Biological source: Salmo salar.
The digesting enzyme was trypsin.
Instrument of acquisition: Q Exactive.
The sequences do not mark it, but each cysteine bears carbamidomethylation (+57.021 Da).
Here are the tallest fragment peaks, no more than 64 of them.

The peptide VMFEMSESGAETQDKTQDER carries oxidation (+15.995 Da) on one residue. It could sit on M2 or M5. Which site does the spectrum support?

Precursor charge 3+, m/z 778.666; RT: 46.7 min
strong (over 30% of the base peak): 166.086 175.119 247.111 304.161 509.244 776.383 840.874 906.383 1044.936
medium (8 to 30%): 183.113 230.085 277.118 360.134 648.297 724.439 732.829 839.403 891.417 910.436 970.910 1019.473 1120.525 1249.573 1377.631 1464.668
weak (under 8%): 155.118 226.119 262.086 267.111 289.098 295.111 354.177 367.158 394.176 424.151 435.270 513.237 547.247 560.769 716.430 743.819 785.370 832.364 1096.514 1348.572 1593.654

The site that agrees with b2 at 247.111, y16^2+ at 906.383 and y17^2+ at 970.910 is M2 and not M5. The modification is assigned to M2: VM(+15.99)FEMSESGAETQDKTQDER.

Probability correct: 0.99
Fragment assignments: [(175.119, "y1"), (183.113, "b2-CH4SO"), (247.111, "b2"), (277.118, "int FE"), (295.111, "int M(+15.99)F"), (304.161, "y2"), (394.176, "b3"), (424.151, "int M(+15.99)FE"), (547.247, "y4"), (560.769, "y9^2+"), (648.297, "y5"), (732.829, "y13^2+"), (776.383, "y6"), (832.364, "y15-NH3^2+"), (840.874, "y15^2+"), (891.417, "y7"), (906.383, "y16^2+"), (970.910, "y17^2+"), (1019.473, "y8"), (1120.525, "y9"), (1249.573, "y10"), (1377.631, "y12"), (1464.668, "y13")]